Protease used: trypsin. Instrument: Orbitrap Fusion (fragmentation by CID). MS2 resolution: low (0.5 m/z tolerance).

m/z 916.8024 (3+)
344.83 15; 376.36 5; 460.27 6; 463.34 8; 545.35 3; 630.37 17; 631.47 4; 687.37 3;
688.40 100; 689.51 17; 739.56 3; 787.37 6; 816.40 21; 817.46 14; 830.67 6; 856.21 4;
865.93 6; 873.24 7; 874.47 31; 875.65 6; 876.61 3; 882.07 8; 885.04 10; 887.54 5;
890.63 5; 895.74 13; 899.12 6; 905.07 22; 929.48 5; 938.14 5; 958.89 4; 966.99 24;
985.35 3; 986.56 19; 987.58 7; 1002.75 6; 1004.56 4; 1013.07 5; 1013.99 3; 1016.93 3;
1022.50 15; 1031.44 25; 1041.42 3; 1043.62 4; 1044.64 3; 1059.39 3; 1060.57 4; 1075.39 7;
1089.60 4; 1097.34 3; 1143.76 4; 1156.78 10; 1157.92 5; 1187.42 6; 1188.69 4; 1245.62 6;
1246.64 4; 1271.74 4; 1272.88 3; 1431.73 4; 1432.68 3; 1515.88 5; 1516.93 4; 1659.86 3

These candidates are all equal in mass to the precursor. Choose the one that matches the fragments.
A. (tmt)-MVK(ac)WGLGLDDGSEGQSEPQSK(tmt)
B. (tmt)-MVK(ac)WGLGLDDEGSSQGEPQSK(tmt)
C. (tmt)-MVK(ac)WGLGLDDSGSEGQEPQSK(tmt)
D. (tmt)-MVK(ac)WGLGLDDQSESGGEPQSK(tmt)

Option B. b and y ions that find a matching peak: 24 for A, 27 for B, 21 for C and 22 for D.

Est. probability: 99%
Annotation: {"376.36": "y1", "463.34": "y2", "688.40": "y4", "344.83": "y4 2+", "817.46": "y5", "874.47": "y6", "1089.60": "y8", "545.35": "y8 2+", "739.56": "y12 2+", "882.07": "y15 2+", "460.27": "b2", "630.37": "b3", "816.40": "b4", "986.56": "b6", "1043.62": "b7", "1156.78": "b8", "1271.74": "b9", "1515.88": "b11", "1659.86": "b13", "938.14": "b15 2+", "1031.44": "b17 2+", "1143.76": "b19 2+", "631.47": "b3 isotope", "689.51": "y4 isotope", "875.65": "y6 isotope", "987.58": "b6 isotope", "1044.64": "b7 isotope", "1157.92": "b8 isotope", "1272.88": "b9 isotope", "1516.93": "b11 isotope"}